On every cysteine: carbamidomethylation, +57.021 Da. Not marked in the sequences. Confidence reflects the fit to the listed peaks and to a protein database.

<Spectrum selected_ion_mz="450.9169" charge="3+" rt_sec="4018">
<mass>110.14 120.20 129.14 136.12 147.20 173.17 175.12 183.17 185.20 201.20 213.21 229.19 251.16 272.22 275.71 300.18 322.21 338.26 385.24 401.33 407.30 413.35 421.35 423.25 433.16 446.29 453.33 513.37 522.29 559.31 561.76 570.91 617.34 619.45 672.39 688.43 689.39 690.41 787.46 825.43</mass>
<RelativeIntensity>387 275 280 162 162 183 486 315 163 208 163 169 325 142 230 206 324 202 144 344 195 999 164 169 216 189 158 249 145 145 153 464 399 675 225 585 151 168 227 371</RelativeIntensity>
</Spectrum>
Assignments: 175.12 = y(1) +R | 401.33 = y(3) +LL | 201.20 = y(3)++ | 617.34 = y(5) +TD | 688.43 = y(6) +A | 825.43 = y(7) +H | 513.37 = y(9)++ +SL | 570.91 = y(10)++ +D | 619.45 = y(11)++ +P | 183.17 = a(2) | 385.24 = a(4) | 110.14 = immonium H | 689.39 = y(6) iso1
Candidate sequences:
#1 LPDSLHATDLLR (prob. 0.99)
Mods: none
Molecular formula: C59H99N17O19
Monoisotopic mass: 1349.7303 Da
Precursor mass error: -1.1 ppm
Bond coverage: 8 of 11
Measured neutral mass: 1349.729 Da
Residues the ladder does not order: S4-L5, T8-D9

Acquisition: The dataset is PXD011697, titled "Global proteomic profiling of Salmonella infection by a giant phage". The specimen is from Salmonella phage SPN3US. Experimental condition: material: cells; medium: M9CA medium with glucose. Proteins were cut into peptides with trypsin. Instrument of acquisition: Orbitrap Fusion Lumos. Fragment masses are of low resolution, good to about 0.5 m/z.